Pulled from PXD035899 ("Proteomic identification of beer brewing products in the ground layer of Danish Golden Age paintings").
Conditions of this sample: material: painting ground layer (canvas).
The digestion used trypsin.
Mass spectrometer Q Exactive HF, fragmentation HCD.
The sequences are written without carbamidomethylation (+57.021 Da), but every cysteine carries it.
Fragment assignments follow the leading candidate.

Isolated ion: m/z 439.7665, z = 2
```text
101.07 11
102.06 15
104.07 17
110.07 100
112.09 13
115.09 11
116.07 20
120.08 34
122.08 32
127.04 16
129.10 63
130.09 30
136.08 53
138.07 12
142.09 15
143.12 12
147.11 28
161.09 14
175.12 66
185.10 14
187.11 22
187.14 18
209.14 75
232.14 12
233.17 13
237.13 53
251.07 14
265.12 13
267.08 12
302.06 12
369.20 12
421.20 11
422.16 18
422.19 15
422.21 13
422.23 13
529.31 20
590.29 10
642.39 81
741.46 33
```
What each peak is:
175.12 y1
529.31 y5
642.39 y6
741.46 y7
237.13 b2
209.14 a2
110.07 immonium H
112.09 immonium R-NH3
ID: HVITGPVR
Conf.: 0.98
Share of listed intensity explained: 42%
Precursor neutral mass: 877.518 Da
Order not shown by the fragments: T4-V7